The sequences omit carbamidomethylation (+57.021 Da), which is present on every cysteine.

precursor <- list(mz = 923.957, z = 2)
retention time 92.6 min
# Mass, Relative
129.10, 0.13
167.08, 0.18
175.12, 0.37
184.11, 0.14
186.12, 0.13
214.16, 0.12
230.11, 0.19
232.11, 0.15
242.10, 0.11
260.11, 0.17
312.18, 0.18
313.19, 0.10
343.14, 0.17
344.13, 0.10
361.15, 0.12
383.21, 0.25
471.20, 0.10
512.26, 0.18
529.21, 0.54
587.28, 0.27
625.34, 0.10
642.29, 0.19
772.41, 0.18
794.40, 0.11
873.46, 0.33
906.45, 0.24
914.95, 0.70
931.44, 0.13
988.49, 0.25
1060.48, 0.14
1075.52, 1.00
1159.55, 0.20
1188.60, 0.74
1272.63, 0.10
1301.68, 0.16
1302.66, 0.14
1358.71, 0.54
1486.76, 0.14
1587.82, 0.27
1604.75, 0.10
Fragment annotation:
175.12  y(1) +R
312.18  y(2) +H
383.21  y(3) +A
512.26  y(4) +E
625.34  y(5) +L
873.46  y(7) +TF
988.49  y(8) +D
1188.60  y(10) +LS
1301.68  y(11) +L
1358.71  y(12) +G
1486.76  y(13) +Q
1587.82  y(14) +T
794.40  y(14)²⁺
260.11  b(2) +QM
361.15  b(3) +T
1075.52  b(10)
242.10  b(2)-H2O
343.14  b(3)-H2O
344.13  b(3)-NH3
471.20  b(4)-H2O
529.21  b(5)-NH3
642.29  b(6)-NH3
232.11  a(2)
914.95  precursor-H2O²⁺
230.11  internal TQ
Candidate peptides:
1. QMTQGLLSDTFLEAHR [99%]
Monoisotopic mass: 1845.9043 Da | Intensity explained: 76% | Cleavages seen: 13 of 15 | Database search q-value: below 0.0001 | Source protein: DNA replication licensing factor MCM7 (MCM7, A7SEF9) | Residues: 286-301 | Measured neutral mass: 1845.899 Da

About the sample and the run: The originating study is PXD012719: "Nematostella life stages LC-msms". Source species: Nematostella vectensis. Digested with trypsin. Measured on Q Exactive (HCD).